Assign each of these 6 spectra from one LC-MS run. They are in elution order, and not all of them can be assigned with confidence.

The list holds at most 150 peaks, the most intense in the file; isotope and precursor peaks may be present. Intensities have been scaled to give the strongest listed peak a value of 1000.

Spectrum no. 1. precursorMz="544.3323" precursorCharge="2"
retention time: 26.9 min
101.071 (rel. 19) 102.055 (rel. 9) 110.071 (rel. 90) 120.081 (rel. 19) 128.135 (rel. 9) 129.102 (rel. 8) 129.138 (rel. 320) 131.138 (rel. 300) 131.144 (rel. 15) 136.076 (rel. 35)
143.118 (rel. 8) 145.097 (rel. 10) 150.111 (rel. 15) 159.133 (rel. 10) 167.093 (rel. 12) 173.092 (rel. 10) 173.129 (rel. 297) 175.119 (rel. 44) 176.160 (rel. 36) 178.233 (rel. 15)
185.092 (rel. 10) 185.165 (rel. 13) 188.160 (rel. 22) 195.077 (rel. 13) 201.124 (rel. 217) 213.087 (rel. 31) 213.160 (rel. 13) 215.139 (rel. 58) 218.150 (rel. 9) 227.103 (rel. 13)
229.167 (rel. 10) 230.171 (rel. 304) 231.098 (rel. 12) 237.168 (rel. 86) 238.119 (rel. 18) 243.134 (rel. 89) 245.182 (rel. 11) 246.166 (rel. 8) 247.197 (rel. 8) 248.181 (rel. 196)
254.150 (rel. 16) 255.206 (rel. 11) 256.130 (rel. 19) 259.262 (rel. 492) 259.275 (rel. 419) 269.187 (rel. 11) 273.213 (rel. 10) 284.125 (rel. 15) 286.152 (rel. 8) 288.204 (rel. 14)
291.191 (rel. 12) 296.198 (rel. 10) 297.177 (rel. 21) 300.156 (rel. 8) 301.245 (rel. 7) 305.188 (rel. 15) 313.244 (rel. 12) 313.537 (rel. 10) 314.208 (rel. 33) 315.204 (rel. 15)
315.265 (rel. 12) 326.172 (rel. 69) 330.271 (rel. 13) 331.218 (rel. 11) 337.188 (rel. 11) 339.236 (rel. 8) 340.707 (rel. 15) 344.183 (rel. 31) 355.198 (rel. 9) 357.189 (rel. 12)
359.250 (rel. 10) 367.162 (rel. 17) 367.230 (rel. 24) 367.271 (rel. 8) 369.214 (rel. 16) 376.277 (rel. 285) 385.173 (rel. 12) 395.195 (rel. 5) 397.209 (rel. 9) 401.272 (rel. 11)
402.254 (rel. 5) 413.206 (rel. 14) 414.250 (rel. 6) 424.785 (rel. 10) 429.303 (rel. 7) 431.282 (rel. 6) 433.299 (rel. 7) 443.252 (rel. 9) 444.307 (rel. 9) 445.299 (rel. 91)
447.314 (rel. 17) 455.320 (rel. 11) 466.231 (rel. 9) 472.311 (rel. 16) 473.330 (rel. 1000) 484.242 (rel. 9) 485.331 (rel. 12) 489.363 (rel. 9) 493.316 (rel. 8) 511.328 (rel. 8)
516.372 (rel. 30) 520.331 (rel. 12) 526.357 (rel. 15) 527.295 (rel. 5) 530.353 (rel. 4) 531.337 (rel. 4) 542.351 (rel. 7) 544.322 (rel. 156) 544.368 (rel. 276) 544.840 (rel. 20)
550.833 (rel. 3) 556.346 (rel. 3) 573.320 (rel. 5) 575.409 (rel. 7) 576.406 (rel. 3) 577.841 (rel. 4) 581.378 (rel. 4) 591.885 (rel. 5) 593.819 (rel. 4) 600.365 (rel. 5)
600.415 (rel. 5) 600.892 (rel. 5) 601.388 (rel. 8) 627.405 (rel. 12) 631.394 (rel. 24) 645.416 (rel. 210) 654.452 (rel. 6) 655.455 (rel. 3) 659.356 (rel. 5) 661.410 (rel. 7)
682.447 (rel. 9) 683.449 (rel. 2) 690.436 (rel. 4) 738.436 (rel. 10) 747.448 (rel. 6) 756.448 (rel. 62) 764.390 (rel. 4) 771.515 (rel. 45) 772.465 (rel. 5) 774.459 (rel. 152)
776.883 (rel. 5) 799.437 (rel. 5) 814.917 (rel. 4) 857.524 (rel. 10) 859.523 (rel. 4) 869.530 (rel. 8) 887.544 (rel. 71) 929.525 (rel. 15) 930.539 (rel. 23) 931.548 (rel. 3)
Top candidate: not identified

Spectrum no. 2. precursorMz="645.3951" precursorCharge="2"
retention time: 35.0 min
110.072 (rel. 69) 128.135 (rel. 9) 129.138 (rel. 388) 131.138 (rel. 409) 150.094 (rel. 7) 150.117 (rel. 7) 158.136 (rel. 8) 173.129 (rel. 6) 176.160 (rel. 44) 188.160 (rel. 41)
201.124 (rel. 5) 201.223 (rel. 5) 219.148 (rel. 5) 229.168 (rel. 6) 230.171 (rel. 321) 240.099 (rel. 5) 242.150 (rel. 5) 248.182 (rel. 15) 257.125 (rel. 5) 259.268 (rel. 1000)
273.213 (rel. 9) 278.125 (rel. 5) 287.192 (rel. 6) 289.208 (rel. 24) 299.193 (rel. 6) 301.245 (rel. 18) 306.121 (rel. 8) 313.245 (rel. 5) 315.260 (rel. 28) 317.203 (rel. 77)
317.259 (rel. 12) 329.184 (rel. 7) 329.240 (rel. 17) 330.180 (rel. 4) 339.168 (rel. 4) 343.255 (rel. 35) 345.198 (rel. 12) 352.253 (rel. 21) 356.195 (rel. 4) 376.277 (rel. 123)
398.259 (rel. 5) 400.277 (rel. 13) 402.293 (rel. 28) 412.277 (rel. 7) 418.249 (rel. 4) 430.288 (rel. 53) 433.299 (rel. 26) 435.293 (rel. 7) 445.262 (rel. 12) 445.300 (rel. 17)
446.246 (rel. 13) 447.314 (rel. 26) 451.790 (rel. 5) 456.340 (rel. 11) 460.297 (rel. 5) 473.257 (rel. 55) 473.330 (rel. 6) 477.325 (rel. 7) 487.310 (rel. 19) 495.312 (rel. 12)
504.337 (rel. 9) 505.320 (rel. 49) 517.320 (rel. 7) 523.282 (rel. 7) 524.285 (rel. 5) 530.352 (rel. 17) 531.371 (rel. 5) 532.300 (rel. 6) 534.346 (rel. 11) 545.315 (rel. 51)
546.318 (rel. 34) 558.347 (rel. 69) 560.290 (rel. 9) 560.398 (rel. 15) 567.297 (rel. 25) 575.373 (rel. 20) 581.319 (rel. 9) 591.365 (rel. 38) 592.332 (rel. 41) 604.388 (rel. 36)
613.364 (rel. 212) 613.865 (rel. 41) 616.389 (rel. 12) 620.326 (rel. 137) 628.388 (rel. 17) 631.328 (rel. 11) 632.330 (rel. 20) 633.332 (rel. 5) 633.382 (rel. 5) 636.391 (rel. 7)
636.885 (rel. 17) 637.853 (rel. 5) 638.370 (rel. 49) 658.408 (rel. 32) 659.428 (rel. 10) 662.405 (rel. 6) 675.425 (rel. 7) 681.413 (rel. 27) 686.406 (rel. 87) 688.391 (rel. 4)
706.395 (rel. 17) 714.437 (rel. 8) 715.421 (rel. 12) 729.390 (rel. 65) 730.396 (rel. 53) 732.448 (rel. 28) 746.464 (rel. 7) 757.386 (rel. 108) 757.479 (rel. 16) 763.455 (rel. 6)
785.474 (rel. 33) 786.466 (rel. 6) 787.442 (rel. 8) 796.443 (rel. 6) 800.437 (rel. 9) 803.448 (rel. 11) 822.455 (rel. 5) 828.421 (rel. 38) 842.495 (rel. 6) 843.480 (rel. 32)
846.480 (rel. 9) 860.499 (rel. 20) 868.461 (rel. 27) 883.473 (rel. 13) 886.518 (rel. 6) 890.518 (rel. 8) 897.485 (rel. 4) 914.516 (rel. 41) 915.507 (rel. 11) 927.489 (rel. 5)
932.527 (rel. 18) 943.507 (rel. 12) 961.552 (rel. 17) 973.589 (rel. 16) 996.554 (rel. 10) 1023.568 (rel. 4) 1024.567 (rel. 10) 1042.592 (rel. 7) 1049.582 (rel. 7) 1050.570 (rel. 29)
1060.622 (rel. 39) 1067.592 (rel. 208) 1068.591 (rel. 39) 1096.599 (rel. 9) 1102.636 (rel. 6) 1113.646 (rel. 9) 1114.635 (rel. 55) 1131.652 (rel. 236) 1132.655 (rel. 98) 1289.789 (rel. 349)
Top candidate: (tmt)-SLQQVEK(tmt)
Posterior probability: 90%
Mass error: +0.0 ppm
Cleavages seen: 6 of 6
Order not shown by the fragments: none
Annotation: 128.14: reporter, 129.14: reporter, 131.14: reporter, 230.17: whole tag, 289.21: a1, 317.20: b1, 376.28: y1, 402.29: a2, 412.28: b2-18, 430.29: b2, 487.31: y2-18, 505.32: y2, 530.35: a3, 558.35: b3, 604.39: y3, 636.39: prec-18(2+), 636.89: prec-17(2+), 658.41: a4, 686.41: b4, 714.44: y4-18, 715.42: y4-17, 732.45: y4, 757.48: a5, 785.47: b5, 842.50: y5-18, 843.48: y5-17, 860.50: y5, 886.52: a6, 897.49: b6-17, 914.52: b6, 973.59: y6, 1289.79: prec

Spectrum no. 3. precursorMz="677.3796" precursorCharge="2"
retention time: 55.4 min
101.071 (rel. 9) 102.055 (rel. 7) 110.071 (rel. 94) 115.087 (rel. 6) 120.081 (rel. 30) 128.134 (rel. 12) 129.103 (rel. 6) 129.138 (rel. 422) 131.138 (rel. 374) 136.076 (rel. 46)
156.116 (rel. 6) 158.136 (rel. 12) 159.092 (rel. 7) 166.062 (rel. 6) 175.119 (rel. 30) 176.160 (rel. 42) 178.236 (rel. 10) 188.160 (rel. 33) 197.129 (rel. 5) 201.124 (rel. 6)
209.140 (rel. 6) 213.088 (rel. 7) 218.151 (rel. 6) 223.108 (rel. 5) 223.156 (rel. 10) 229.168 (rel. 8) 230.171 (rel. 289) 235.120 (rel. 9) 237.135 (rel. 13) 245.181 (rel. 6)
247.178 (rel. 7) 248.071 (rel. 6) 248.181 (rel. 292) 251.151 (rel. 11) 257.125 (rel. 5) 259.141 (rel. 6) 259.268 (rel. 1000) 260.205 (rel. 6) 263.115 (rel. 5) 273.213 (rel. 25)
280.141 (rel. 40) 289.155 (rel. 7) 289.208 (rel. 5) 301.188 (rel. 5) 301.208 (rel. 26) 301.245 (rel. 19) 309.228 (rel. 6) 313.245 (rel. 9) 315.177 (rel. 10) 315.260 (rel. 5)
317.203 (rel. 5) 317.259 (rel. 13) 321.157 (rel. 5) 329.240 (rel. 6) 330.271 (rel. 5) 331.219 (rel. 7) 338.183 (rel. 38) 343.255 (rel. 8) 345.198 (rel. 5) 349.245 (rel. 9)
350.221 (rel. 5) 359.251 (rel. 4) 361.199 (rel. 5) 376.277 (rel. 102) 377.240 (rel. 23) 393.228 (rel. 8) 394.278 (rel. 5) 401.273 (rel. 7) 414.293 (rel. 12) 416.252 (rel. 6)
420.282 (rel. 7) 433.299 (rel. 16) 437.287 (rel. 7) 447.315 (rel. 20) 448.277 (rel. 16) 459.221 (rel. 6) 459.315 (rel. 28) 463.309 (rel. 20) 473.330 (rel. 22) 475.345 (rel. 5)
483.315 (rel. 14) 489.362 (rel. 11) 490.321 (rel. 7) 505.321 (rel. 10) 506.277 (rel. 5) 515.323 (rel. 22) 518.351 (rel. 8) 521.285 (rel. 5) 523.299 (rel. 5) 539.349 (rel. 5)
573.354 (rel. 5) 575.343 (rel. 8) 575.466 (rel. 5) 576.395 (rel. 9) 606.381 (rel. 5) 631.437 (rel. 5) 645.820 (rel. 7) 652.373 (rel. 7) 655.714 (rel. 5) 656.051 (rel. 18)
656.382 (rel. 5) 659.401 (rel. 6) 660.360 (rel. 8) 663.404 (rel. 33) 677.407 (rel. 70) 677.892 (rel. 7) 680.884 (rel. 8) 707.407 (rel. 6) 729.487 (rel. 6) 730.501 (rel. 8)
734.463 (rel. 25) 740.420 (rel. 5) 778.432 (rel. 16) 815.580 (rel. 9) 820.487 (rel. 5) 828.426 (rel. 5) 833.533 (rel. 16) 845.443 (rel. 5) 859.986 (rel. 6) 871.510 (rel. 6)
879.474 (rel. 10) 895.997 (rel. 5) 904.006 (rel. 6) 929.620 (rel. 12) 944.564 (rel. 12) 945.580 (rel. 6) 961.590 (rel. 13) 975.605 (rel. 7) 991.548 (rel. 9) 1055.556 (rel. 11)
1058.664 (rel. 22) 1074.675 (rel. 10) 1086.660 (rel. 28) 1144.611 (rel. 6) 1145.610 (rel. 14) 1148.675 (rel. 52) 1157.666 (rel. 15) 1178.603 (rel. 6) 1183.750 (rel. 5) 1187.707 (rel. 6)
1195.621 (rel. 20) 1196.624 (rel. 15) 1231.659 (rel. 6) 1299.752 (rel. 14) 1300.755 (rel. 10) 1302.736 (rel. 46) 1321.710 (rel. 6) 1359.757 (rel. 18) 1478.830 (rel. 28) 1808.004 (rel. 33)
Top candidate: no reliable match

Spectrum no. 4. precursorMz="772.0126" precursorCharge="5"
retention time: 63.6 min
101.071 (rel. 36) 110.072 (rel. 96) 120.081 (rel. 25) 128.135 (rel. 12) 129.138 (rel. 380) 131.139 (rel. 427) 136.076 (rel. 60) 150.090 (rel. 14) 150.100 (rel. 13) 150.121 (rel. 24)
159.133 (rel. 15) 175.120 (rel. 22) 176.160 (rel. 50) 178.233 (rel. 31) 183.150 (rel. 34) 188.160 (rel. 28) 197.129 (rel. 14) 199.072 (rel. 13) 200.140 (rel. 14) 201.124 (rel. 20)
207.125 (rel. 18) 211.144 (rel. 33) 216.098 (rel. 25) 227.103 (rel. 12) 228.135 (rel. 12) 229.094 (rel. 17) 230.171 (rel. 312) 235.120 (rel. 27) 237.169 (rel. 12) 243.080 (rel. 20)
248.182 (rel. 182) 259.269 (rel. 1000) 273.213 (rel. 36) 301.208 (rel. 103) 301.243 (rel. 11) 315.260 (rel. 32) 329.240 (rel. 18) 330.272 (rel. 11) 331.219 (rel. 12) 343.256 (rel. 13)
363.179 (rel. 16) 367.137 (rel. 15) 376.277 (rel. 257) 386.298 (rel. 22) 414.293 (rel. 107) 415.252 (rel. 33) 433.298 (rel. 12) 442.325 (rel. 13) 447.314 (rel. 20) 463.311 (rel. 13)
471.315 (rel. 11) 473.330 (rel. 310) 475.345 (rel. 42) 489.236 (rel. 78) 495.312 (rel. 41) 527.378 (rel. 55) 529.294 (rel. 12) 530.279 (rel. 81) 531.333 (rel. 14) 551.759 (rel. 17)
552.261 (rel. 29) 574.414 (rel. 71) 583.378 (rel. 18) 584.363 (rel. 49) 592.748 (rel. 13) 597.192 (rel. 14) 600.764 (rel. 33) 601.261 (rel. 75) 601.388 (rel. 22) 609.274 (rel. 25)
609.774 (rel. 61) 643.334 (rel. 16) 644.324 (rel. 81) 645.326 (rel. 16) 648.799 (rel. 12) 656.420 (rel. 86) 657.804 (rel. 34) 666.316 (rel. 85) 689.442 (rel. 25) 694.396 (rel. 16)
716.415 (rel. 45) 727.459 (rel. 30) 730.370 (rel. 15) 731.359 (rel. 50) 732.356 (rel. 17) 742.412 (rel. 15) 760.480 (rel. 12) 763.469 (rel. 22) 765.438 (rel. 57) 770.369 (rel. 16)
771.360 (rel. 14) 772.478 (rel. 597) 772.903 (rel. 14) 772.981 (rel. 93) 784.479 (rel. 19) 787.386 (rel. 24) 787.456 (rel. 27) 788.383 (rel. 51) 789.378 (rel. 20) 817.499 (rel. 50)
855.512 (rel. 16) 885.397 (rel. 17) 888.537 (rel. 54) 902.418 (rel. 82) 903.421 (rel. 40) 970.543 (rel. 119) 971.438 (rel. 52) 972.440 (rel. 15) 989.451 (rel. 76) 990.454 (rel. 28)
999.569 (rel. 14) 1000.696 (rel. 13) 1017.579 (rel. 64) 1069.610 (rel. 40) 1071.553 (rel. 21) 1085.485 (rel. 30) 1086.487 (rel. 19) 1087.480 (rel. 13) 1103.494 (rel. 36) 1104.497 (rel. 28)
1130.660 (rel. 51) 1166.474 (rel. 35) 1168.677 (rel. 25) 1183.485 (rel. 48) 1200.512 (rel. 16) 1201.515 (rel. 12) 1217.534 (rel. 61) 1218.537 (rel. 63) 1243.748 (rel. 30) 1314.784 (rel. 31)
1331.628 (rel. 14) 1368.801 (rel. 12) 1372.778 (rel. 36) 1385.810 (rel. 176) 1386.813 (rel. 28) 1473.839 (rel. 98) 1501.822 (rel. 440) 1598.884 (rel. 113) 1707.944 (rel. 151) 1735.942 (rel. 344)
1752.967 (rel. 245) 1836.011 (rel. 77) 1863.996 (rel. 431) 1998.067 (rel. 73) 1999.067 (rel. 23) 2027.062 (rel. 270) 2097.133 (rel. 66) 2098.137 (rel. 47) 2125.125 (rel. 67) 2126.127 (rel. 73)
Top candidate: unidentified
Several fragments fit a peptide of similar m/z: (tmt)-ALIEAGADVVK(tmt)/2 at m/z 772.48, with 376.28: y1, 414.29: b2, 475.35: y2, 527.38: b3, 574.41: y3, 656.42: b4, 689.44: y4, 727.46: b5, 760.48: y5, 784.48: b6, 817.50: y6, 855.51: b7, 888.54: y7, 970.54: b8, 1017.58: y8, 1069.61: b9, 1130.66: y9, 1168.68: b10, 1243.75: y10

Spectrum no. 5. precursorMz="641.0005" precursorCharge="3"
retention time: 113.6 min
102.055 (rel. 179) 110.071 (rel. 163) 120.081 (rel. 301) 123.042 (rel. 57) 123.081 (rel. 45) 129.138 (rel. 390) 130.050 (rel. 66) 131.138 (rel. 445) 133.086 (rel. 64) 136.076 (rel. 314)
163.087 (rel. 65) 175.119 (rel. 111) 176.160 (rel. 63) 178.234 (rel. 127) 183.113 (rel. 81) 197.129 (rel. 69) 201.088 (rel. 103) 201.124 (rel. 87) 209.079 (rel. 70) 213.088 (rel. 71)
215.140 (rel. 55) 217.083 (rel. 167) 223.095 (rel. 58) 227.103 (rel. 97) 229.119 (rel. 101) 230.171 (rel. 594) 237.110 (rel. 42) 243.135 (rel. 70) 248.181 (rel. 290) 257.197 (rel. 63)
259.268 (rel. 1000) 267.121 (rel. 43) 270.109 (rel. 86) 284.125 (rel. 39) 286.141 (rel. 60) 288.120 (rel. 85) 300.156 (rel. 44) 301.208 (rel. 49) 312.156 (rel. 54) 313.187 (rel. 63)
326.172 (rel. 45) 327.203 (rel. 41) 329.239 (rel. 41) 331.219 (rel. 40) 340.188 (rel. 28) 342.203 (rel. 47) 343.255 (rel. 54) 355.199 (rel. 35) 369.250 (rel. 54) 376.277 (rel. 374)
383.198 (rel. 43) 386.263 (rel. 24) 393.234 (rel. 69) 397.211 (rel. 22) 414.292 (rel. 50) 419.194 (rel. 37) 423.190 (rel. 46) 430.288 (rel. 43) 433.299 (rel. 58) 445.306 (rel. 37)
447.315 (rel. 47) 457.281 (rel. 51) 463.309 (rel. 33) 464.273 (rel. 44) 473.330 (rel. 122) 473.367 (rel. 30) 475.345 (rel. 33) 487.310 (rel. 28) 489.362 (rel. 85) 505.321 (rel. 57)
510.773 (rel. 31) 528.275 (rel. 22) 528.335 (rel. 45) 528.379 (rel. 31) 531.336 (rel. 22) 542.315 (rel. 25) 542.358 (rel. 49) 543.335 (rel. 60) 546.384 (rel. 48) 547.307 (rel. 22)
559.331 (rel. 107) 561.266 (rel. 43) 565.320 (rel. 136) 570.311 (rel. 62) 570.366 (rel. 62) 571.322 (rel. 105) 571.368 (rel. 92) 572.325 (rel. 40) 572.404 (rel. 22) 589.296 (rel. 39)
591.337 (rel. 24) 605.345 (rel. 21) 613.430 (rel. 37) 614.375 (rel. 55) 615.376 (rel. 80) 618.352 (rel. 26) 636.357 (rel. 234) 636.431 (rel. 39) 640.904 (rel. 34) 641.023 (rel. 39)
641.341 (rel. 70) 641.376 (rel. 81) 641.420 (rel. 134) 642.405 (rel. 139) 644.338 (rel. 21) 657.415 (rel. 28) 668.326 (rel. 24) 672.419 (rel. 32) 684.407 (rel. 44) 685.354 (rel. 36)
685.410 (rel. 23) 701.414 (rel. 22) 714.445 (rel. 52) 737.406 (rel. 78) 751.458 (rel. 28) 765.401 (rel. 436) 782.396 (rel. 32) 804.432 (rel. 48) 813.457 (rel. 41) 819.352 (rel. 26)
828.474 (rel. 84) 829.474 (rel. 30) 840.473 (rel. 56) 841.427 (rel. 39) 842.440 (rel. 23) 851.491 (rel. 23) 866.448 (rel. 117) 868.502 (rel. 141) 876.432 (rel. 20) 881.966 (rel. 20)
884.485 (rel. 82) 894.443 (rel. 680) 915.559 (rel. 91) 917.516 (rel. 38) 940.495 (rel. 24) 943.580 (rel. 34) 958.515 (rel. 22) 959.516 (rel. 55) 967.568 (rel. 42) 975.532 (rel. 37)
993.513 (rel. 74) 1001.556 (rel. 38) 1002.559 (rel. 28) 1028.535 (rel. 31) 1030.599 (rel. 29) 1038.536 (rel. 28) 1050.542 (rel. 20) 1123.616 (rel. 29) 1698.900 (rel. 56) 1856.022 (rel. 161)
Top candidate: not identified

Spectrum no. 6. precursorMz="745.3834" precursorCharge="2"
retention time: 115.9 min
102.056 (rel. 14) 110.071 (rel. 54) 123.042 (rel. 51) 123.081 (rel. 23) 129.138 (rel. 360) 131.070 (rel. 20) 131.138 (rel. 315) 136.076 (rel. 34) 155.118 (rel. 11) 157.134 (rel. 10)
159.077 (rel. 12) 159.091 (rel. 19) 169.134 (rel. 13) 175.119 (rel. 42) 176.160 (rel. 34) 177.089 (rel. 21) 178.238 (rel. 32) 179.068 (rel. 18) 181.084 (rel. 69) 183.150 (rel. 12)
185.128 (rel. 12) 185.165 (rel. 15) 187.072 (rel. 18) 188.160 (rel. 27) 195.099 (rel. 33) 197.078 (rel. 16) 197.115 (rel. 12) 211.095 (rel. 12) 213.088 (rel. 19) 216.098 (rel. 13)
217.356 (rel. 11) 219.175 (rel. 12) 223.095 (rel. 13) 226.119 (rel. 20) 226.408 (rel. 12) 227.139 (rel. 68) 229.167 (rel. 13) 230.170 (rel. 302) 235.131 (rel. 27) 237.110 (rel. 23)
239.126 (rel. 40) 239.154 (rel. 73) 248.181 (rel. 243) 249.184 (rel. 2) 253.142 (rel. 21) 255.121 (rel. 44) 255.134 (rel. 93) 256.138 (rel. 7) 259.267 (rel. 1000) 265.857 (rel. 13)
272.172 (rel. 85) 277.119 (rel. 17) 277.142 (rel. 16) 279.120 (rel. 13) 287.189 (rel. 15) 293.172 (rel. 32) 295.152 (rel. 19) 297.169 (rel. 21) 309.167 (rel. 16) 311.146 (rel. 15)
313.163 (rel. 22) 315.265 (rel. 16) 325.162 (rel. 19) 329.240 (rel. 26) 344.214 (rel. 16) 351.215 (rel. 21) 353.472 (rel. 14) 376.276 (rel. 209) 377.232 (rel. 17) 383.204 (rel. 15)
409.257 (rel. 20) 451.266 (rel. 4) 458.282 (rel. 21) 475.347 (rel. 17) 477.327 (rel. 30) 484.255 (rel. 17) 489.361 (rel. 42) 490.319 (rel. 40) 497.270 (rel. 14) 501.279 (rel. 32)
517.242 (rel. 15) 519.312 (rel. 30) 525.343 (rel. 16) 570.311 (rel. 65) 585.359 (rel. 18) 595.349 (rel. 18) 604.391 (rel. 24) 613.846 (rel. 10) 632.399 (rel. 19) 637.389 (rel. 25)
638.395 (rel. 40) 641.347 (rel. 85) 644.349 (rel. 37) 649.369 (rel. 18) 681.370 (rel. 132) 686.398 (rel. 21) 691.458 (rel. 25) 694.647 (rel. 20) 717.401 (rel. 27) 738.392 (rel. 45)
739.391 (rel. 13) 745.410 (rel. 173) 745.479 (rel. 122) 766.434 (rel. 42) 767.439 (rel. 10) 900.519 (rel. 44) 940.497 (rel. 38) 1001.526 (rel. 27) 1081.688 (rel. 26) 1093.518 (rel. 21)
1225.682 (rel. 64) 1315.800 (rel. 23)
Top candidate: unassigned

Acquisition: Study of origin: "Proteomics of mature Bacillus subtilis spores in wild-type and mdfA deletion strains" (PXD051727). The sample material stems from Bacillus subtilis PY79. Experimental condition: strain: PY79; material: mature spores; extract: high pH reversed-phase peptide fraction; fraction: 4. The proteins underwent trypsin digestion. Instrument of acquisition: Orbitrap Fusion.